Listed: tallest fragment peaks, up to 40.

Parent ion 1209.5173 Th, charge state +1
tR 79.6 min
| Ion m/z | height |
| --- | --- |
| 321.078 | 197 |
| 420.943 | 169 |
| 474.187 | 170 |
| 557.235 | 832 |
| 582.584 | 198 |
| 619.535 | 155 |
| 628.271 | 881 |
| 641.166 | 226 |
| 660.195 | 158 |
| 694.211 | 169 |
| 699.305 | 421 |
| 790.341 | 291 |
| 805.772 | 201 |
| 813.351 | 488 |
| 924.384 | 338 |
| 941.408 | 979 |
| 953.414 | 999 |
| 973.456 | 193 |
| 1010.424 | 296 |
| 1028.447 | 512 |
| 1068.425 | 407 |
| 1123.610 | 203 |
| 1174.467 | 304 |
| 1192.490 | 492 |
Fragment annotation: 790.341 -> y7+, 953.414 -> y8+, 1068.425 -> y9+, 557.235 -> b4+, 628.271 -> b5+, 699.305 -> b6+, 813.351 -> b7+, 941.408 -> b8+, 1028.447 -> b9+, 924.384 -> b8-NH3+, 1010.424 -> b9-H2O+, 1192.490 -> prec-NH3+
Shortlist:
#1 (ac)-VDYHAANQSY [99%]
Theoretical neutral mass: 1208.5098 Da | Mass error: +0.2 ppm | Intensity explained: 75% | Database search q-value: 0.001 | Protein match: Alpha-actinin-4 (ACTN4, O43707) | Residues: 2-11 | Observed mass: 1208.510 Da | Residues the ladder does not order: none

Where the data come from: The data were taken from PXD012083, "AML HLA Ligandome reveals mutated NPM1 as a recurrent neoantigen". Sample organism: Homo sapiens. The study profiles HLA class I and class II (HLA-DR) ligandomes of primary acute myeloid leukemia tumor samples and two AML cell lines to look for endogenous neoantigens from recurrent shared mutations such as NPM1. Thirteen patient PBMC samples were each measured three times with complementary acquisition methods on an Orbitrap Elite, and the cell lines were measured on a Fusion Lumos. Sample details: material: peripheral blood mononuclear cells; clinical group: acute myeloid leukemia; extract: HLA-bound peptides (immunoprecipitation). The samples were not digested with a protease. Fragmentation = CID.